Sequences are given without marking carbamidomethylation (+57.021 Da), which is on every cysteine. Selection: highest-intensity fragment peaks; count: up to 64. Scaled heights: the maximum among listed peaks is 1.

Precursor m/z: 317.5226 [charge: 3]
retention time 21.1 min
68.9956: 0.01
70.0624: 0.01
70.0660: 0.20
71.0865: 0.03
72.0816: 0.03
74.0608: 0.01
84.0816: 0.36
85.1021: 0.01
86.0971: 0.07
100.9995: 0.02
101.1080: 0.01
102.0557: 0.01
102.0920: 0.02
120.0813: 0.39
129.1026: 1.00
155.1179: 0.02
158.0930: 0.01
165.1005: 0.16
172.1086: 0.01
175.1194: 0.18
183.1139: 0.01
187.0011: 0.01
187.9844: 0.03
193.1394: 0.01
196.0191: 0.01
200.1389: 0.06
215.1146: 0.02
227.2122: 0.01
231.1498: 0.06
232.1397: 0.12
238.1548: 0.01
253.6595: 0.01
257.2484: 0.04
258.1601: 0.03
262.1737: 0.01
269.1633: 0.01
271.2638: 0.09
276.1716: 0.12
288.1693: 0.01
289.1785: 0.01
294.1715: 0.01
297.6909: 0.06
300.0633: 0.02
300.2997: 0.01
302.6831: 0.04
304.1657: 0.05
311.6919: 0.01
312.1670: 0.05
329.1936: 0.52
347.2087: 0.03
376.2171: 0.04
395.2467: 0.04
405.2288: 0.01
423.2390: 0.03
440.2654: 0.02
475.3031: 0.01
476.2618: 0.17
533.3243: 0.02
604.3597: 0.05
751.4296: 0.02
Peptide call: AKFKFPGR
Match confidence: 0.99
Chemical formula: C46H71N13O9
Error: -4.0 ppm
Bonds covered: 7 of 7
Residues whose order the peaks leave open: none
Fragment matches:
70.07 immonium P
84.08 immonium K-NH3
101.11 immonium K
120.08 immonium F
158.09 y1-NH3
165.10 y3²⁺
175.12 y1
183.11 b2-NH3
200.14 b2
215.11 y2-NH3
232.14 y2
238.15 b4²⁺
276.17 internal-KF
294.17 y5-NH3²⁺
302.68 y5²⁺
311.69 b5²⁺
312.17 y3-NH3
329.19 y3
347.21 b3
376.22 y6²⁺
423.24 internal-FKF
440.27 y7²⁺
475.30 b4
476.26 y4
604.36 y5
751.43 y6

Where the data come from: Sample source (organism): Homo sapiens. Conditions of this sample: strain: THP-1; material: nuclear lysate; treatment: anti-QKI5 immunoprecipitation. Digestion enzyme: trypsin. Instrument = Q Exactive; fragmentation = HCD.